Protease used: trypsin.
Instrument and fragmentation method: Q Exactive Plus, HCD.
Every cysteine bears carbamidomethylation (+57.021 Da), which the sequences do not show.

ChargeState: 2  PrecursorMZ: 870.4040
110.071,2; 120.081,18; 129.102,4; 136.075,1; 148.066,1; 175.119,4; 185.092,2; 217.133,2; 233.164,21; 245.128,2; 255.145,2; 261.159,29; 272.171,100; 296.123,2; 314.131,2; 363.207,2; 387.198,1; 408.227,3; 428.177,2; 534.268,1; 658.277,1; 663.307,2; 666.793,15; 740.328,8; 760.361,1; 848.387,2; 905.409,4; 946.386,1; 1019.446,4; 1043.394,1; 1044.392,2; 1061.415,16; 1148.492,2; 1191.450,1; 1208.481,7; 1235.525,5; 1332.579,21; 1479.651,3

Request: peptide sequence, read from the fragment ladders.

The 2+ precursor at m/z 870.4040 corresponds to a neutral mass of 1738.793 Da.

y fragments, read from the C-terminus, starting with one water and one proton (19.018):
y1 175.119: +156.101 = R
y2 272.171: +97.052 = P
y3 387.198: +115.027 = D
y4 534.268: +147.070 = F
y5 663.307: +129.039 = E
y7 848.387: +185.080 = a gap consistent with A + N, or G + Q
y8 905.409: +57.022 = G
y9 1019.446: +114.037 = N
y10 1148.492: +129.046 = E
y11 1235.525: +87.033 = S
y12 1332.579: +97.054 = P
y13 1479.651: +147.072 = F
Delta mass, final y ion to intact peptide (MH+): 260.15 = a gap consistent with F + L/I

In the b series, reading runs from the N-terminus and begins at a proton (1.007):
b2 261.159: +260.152 = a gap consistent with F + L/I
b3 408.227: +147.068 = F

That gives (260.152 Da)FPSENG(185.080 Da)EFDPR; these steps do not settle the rest.

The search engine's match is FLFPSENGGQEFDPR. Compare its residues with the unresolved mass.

Gap 260.152 -> FL (260.152)
Gap 185.080 -> GQ (185.080)
The whole peptide comes to 1738.795 Da, against 1738.793 measured.

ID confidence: high, 99%
Peak assignments:
120.081	imm. F
175.119	y1
185.092	internal-PS
217.133	internal-FP-CO
233.164	a2
245.128	internal-FP
255.145	y2-NH3
261.159	b2
272.171	y2
387.198	y3
408.227	b3
428.177	internal-PSEN
534.268	y4
658.277	y12-NH3^2
663.307	y5
666.793	y12^2
740.328	y13^2
848.387	y7
905.409	y8
1019.446	y9
1148.492	y10
1235.525	y11
1332.579	y12
1479.651	y13